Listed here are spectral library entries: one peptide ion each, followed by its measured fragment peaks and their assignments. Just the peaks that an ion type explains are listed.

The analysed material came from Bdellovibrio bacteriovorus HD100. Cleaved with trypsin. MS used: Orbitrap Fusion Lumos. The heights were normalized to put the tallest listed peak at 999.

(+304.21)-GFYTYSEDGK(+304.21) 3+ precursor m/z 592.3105
136.076 999 imm. Y
217.082 119 internal SE
223.108 40 internal YS-CO
233.092 59 internal YS-H2O
251.103 43 internal YS
305.214 109 cleaved tag
332.107 59 internal SED
362.236 137 b1
451.320 248 y1
481.310 109 a2
508.342 727 y2
509.304 602 b2
605.356 60 y3-H2O
623.368 622 y3
644.373 176 a3
672.368 703 b3
734.399 91 y4-H2O
745.423 95 a4
752.410 206 y4
755.405 626 b4-H2O
773.415 740 b4
821.431 57 y5-H2O
839.442 227 y5
908.484 66 a5
918.466 42 b5-H2O
936.475 87 b5
1005.503 111 b6-H2O
1006.499 135 b6-H2O M+1
Probability correct: 99%

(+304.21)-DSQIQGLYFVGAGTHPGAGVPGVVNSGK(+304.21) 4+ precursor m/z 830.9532
136.076 199 imm. Y
214.118 83 internal VN
254.149 298 internal GVP
305.214 92 cleaved tag
346.207 78 y4-H2O(2+)
346.697 121 y4-NH3(2+)
353.217 133 internal VPGV
382.207 134 internal PGAGV
420.241 168 b1
451.319 335 y1
508.341 999 y2
522.804 103 y8-NH3(2+)
531.316 305 y8(2+)
595.373 818 y3
635.332 633 b3
692.390 217 y4-NH3
709.416 929 y4
748.417 429 b4
791.449 158 y5-NH3
808.485 259 y5
876.471 273 b5
924.999 80 y18-NH3(2+)
933.498 556 b6
939.984 106 b15(2+)
1046.579 476 b7
1052.536 112 b18(2+)
1061.625 188 y8
1081.050 276 b19(2+)
1130.585 582 b20(2+)
1207.624 215 b22(2+)
1209.637 142 b8
1257.149 119 b23(2+)
1356.716 112 b9
Probability correct: 99%

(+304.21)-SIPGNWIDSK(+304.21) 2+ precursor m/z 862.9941
305.216 360 cleaved tag
364.250 112 a1
392.247 927 b1
451.320 411 y1
455.204 144 internal PGNW
477.336 237 a2
505.332 786 b2
538.353 584 y2
610.830 104 y8(2+)
653.376 518 y3
766.465 253 y4
773.447 194 b5
853.989 312 p-H2O(2+)
952.545 185 y5
959.530 152 b6
1072.615 182 b7
1123.611 138 y7
1187.643 199 b8
1220.657 999 y8
1333.743 177 y9
Probability correct: 99%

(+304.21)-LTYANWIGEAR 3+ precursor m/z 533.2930
136.075 283 imm. Y
159.091 572 imm. W
175.119 219 y1
246.156 434 y2
305.214 128 cleaved tag
418.298 295 b1
432.219 999 y4
501.337 221 b2-H2O
519.346 535 b2
545.303 606 y5
654.415 107 a3
664.399 98 b3-H2O
682.410 445 b3
731.382 160 y6
753.443 304 b4
828.398 53 y7-NH3
839.494 82 a5
845.425 117 y7
867.488 511 b5
916.461 52 y8
Probability correct: 99%

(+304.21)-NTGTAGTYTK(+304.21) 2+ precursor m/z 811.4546
305.215 500 cleaved tag
419.256 898 b1
451.321 999 y1
520.305 523 b2
552.367 932 y2
577.327 273 b3
650.381 249 a4
678.373 547 b4
715.431 963 y3
749.409 651 b5
802.443 367 p-H2O(2+)
806.436 484 b6
816.477 435 y4
873.499 745 y5
907.479 537 b7
944.534 668 y6
1070.544 586 b8
1102.602 390 y8
1171.592 385 b9
1203.652 518 y9
Probability correct: 99%